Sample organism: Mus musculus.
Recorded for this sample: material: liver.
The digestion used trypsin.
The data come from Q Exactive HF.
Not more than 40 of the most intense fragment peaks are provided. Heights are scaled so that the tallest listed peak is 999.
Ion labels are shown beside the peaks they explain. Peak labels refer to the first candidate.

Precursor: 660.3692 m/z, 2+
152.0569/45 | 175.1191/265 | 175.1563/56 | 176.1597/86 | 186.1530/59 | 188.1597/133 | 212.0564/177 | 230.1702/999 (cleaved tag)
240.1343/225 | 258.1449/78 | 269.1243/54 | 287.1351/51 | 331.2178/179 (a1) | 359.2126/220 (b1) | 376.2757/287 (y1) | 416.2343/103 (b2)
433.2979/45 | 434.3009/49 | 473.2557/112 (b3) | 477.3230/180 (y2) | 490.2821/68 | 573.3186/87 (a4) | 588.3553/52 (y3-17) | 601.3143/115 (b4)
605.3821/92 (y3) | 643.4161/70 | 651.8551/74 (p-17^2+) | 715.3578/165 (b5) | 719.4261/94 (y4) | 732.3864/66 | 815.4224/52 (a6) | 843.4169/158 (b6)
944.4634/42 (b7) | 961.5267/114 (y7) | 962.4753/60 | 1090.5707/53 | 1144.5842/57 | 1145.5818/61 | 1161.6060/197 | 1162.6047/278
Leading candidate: (tmt)-EGGQNQTK(tmt)
Match probability: 99%
Elemental formula: C49[13C]8H96N14[15N]2O19
Calculated monoisotopic mass: 1318.7247 Da
Explained intensity: 58%
Protein's organism: Mus musculus
Order not shown by the fragments: none